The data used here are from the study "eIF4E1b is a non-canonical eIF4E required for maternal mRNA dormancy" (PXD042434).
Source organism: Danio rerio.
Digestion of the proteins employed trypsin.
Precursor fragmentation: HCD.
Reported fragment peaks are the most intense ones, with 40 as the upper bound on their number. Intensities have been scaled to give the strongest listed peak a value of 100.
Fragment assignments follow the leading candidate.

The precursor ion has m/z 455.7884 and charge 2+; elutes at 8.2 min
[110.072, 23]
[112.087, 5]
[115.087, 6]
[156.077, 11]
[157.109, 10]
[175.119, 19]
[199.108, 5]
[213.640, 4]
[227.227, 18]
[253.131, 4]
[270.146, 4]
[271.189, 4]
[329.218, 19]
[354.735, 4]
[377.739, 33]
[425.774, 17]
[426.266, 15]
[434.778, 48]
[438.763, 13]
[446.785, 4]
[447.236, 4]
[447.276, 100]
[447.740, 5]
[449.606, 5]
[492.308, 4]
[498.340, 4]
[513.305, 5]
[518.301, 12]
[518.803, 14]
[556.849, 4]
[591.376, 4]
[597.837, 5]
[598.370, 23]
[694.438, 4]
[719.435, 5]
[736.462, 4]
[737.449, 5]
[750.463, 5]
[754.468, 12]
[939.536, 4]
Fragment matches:
y1+ +R: 175.12
y5+: 598.37
y6+ +R: 754.47
y6++: 377.74
b6+: 736.46
y1-H2O+: 157.11
y6-NH3+: 737.45
b4-NH3+: 492.31
b5-NH3+: 591.38
b6-NH3+: 719.44
p-H2O++: 446.79
p-NH3++: 447.28
imm(R-NH3): 112.09
Interpretation: RRPVVQR
Estimated confidence: 90%
Close rivals: none
Modified residues: none
Molecular formula: C38H71N17O9
Calculated mass: 909.5621 Da
Precursor error: +0.2 ppm
Intensity explained: 46%
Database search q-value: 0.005
Source protein: Eukaryotic translation initiation factor 4 gamma 3 isoform X1 (eif4g3b, A0AC58IL91)
Protein's organism: Danio rerio
Measured neutral mass: 909.562 Da